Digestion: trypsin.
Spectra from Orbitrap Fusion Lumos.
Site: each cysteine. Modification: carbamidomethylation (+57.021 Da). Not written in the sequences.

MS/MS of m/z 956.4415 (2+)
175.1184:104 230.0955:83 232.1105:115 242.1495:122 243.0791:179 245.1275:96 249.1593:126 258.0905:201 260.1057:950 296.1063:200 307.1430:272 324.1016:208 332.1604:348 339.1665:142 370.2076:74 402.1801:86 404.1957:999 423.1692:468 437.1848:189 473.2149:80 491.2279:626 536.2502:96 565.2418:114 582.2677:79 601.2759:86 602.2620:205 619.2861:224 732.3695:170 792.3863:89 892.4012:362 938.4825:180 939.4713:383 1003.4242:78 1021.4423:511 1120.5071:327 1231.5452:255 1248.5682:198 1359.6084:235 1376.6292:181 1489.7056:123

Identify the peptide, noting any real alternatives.
VCYLQQVECLQSPCK
Chance of being right: 99%

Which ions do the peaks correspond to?
230.0955: int. PC-CO | 232.1105: a2 | 242.1495: int. LQ | 258.0905: int. PC | 260.1057: b2 | 296.1063: int. CY-CO | 307.1430: y2 | 324.1016: int. CY | 370.2076: int. LQQ | 402.1801: int. CLQ | 404.1957: y3 | 423.1692: b3 | 437.1848: int. CYL | 473.2149: y4-H2O | 491.2279: y4 | 536.2502: b4 | 565.2418: int. CYLQ | 601.2759: y5-H2O | 602.2620: y5-NH3 | 619.2861: y5 | 732.3695: y6 | 892.4012: y7 | 1003.4242: y8-H2O | 1021.4423: y8 | 1120.5071: y9 | 1231.5452: y10-NH3 | 1248.5682: y10 | 1359.6084: y11-NH3 | 1376.6292: y11 | 1489.7056: y12

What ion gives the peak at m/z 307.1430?
m/z 307.1430 = y2; the last 2 residues (CK), charge 1+.

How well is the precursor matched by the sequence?
The m/z should be 956.4417 in theory, so the error is -0.2 ppm.

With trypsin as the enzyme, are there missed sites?
No missed sites.